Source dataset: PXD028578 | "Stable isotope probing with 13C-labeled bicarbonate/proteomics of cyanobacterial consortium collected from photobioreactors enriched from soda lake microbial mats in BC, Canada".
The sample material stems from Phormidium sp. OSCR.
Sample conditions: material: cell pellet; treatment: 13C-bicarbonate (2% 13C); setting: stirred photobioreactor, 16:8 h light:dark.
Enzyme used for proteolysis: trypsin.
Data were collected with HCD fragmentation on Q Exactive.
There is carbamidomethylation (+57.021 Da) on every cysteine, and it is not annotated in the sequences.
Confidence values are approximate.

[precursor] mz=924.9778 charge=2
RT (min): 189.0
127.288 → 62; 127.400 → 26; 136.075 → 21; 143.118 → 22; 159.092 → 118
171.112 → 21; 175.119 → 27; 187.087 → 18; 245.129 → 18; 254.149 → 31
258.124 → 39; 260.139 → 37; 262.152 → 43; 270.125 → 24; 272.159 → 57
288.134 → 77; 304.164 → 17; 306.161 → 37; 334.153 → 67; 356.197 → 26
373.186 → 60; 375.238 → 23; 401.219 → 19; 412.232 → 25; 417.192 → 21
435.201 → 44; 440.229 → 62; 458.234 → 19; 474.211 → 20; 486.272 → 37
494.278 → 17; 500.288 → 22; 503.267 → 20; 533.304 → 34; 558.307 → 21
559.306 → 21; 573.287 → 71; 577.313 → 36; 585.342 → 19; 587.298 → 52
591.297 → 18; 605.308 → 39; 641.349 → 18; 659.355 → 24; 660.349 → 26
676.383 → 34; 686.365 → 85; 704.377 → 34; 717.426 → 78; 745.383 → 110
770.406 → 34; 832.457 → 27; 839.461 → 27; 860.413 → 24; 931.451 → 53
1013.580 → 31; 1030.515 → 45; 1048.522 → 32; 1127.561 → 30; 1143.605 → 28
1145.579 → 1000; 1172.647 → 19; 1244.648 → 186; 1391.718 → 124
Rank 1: GLTWFVPSEDQTLISR (near certain, 99%)
Modifications: none
Calculated monoisotopic mass: 1847.9418 Da
Bond coverage: 11 of 15
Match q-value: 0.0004
Observed mass: 1847.941 Da
Fragment assignments: [(175.119, "y1"), (262.152, "y2"), (375.238, "y3"), (717.426, "y6"), (832.457, "y7"), (1048.522, "y9"), (1145.579, "y10"), (573.287, "y10²⁺"), (1244.648, "y11"), (1391.718, "y12"), (171.112, "b2"), (272.159, "b3"), (458.234, "b4"), (605.308, "b5"), (704.377, "b6"), (1030.515, "y9-H2O"), (1127.561, "y10-H2O"), (254.149, "b3-H2O"), (440.229, "b4-H2O"), (587.298, "b5-H2O"), (686.365, "b6-H2O"), (143.118, "a2"), (577.313, "a5"), (676.383, "a6"), (260.139, "internal TW-CO"), (270.125, "internal TW-H2O"), (288.134, "internal TW"), (306.161, "internal WF-CO"), (334.153, "internal WF"), (401.219, "internal LTW"), (417.192, "internal TWF-H2O"), (435.201, "internal TWF"), (159.092, "immonium W")]